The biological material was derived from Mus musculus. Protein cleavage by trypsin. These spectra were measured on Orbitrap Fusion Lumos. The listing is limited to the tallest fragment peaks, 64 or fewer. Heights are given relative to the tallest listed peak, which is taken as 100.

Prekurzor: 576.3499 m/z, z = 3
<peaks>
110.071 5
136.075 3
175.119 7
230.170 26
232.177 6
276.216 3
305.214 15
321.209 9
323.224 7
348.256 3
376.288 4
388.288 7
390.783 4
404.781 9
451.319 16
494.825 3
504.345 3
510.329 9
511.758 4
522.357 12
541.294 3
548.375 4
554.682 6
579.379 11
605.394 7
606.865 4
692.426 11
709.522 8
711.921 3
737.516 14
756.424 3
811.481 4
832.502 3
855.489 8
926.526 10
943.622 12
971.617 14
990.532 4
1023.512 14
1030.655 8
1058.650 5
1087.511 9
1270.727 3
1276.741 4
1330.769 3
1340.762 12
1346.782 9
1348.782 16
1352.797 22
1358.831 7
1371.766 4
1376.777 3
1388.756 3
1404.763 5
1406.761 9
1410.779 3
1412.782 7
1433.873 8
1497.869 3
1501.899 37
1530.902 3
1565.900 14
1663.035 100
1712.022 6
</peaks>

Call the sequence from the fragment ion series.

Precursor neutral mass is 1726.028 Da (m/z 576.3499, charge state 3+).

y series, C-terminal residue first, counted from water plus a proton (19.018):
y1 451.319: +432.301 = K(+304.21)
y2 522.357: +71.038 = A
y4 756.424: +234.067 = a mass that would fit C + M, or M(+15.99) + S
y6 990.532: +234.108 = a mass that would fit A + Y, or F + S, or H + P
From: last y ion; to: whole peptide (MH+); difference: 736.50 = K(+304.21) with the terminal +304.21

b ladder, read from the N-terminal end, beginning with a proton (1.007):
b1 737.516: +736.509 = K(+304.21) with the terminal +304.21
b3 971.617: +234.101 = a mass that would fit A + Y, or F + S, or H + P
b4 1058.650: +87.033 = S
End of the b ladder to MH+ - H2O: 650.37 = a gap (residues unknown)

b 1058.650 plus y 522.357 differs from the neutral mass plus two protons by 147.04 = M(+15.99)

Result: [TMTpro]-K[TMTpro]{234.101}SM[Oxidation]AK[TMTpro], incomplete where a mass is shown.

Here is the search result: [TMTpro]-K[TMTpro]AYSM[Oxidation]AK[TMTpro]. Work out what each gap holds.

234.101: AY, 234.100 by calculation
The peptide's calculated mass is 1726.027 Da.

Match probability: 99%
What each peak is: 136.075 Y immonium; 305.214 intact tag; 404.781 b2++; 451.319 y1; 504.345 y2-H2O; 522.357 y2; 605.394 y3-CH4SO; 692.426 y4-CH4SO; 709.522 a1; 737.516 b1; 756.424 y4; 855.489 y5-CH4SO; 926.526 y6-CH4SO; 943.622 a3; 971.617 b3; 990.532 y6; 1030.655 a4; 1058.650 b4